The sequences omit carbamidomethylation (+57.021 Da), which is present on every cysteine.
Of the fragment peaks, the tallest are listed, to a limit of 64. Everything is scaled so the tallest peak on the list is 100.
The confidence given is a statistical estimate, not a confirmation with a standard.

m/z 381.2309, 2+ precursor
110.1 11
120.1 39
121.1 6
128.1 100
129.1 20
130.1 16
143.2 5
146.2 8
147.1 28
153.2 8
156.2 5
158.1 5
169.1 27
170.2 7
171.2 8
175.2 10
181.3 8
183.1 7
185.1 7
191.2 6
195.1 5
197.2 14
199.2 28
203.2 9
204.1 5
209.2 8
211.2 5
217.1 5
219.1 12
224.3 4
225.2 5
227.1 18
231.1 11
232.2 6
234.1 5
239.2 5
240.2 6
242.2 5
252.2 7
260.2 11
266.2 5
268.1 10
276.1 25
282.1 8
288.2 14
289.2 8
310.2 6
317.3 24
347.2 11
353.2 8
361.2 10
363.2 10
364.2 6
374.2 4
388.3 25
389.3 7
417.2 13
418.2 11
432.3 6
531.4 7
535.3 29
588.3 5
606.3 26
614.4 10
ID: (ac)-LAFAGLK
Certainty: 80%
Other candidates: (ac)-LAFAGIK - 10%
Observed mass: 760.447 Da
Annotation for the leading candidate:
F immonium 120.1
a1+ 128.1
y1+ 147.1
b1+ 156.2
a2+ 199.2
b2+ 227.1
y2-H2O+ 242.2
y2+ 260.2
y3+ 317.3
b3+ 374.2
y4+ 388.3
y4+ isotope 389.3
y5+ 535.3
y6+ 606.3

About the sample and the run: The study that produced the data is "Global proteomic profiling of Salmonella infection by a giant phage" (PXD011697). The sample was taken from Salmonella phage SPN3US. Sample details: material: cells; medium: M9CA medium with glucose. Cleaved with trypsin. For these measurements the instrument was Orbitrap Fusion Lumos. MS2 resolution: low (0.5 m/z tolerance).